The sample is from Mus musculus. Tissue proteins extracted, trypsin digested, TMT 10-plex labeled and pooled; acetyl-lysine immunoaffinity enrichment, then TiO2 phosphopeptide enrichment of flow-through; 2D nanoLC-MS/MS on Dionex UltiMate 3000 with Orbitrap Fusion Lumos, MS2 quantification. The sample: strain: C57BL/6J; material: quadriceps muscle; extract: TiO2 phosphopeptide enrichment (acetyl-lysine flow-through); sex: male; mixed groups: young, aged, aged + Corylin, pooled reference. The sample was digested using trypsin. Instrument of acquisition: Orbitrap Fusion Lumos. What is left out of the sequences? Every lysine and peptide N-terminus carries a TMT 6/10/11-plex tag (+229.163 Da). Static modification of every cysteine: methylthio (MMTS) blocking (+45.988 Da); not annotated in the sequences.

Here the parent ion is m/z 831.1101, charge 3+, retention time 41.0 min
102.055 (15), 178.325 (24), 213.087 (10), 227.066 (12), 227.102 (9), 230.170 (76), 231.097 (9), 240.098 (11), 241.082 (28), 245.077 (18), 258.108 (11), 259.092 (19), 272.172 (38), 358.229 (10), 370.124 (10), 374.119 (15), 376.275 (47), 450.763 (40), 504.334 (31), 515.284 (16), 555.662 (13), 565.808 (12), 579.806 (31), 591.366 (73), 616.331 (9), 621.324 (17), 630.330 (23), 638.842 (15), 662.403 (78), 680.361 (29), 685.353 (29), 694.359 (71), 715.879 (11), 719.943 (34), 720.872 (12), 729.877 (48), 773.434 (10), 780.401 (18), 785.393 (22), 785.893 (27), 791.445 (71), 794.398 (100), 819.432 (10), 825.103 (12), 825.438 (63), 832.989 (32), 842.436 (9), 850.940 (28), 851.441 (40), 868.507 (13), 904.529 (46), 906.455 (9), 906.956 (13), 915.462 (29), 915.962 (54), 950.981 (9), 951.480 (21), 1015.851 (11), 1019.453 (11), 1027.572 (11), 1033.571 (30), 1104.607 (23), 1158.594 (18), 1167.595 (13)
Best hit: QKYEETQAELEASQK with a sodium ion in place of a proton (+21.982 Da); the site is not settled
Estimated probability: 0.90
Protein: Myosin-4 (Myh4, Q5SX39)
Protein positions: 1462-1476
Protein's organism: Mus musculus
Measured neutral mass: 2490.308 Da
Matched peaks:
  794.398 b9(2+)
  662.403 y4
  230.170 tag ion
  591.366 y3
  694.359 b7(2+)
  791.445 y5
  825.438 precursor-NH3(3+)
  915.962 b11(2+) isotope
  729.877 b8(2+)
  376.275 y1
  904.529 y6
  851.441 b10(2+) isotope
  504.334 y2
  579.806 b5(2+)
  1033.571 y7
  685.353 b7-H2O(2+)
  915.462 b11(2+)
  850.940 b10(2+)
  785.893 b9-NH3(2+)
  1104.607 y8
  630.330 b6(2+)
  785.393 b9-H2O(2+)
  1158.594 b5
  621.324 b6-H2O(2+)
  515.284 b4(2+)
  102.055 Imm-E
  906.956 b11-NH3(2+)
  825.103 precursor-H2O(3+)
  720.872 b8-H2O(2+)
  358.229 b1
  773.434 y5-H2O
  213.087 internal ET-H2O
  842.436 b10-NH3(2+)
  950.981 b12(2+)
  906.455 b11-H2O(2+)
  231.097 internal ET